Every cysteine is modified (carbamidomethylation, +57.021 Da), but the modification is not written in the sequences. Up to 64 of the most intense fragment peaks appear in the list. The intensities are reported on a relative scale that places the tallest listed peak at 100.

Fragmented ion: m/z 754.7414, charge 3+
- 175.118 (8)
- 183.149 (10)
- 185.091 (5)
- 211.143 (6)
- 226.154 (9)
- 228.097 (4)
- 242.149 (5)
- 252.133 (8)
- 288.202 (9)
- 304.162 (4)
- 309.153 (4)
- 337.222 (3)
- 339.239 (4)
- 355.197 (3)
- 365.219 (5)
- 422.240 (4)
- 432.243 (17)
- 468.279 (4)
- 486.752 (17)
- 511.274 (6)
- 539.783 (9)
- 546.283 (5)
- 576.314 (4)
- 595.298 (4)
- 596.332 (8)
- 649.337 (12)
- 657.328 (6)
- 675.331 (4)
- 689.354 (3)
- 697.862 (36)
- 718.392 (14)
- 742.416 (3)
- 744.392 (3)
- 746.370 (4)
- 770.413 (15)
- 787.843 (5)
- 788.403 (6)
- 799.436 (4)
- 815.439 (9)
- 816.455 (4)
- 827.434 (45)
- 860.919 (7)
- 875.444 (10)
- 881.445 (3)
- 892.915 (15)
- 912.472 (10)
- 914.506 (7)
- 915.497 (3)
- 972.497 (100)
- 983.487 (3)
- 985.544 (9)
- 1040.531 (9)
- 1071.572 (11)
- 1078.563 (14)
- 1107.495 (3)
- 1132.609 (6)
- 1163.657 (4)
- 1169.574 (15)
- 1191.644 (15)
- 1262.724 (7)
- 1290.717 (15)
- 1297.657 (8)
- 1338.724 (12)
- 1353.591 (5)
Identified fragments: 972.497 (y8+), 827.434 (b8+), 486.752 (y8++), 770.413 (b7+), 1191.644 (b12+), 1290.717 (b13+), 1078.563 (b11+), 718.392 (y13++), 1338.724 (y12+), 1071.572 (y9+), 875.444 (y7+), 539.783 (b11++), 175.118 (y1+), 596.332 (b12++), 252.133 (int GPP), 1262.724 (a13+), 511.274 (b10++), 657.328 (b6+), 365.219 (int LGPP), 546.283 (y4+), 185.091 (int PS), 675.331 (y5+), 309.153 (int GPPG), 304.162 (y2+), 1163.657 (a12+), 799.436 (a8+), 355.197 (int SLGP), 742.416 (a7+), 915.497 (b18++)
ID: RIEGNSLGPPGLVPSLELEER
ID confidence: 0.99
Also possible: -
PTMs: none; Monoisotopic mass: 2261.2016 Da; Mass error: +0.4 ppm; Matched intensity: 58%; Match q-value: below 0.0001; Observed mass: 2261.202 Da; Stretches of unproven order: R1-S6, S15-L16

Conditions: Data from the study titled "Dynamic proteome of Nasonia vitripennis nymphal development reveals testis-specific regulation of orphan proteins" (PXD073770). The sample originates from Nasonia vitripennis. Digestion enzyme: trypsin. The instrument in this experiment was Q Exactive HF.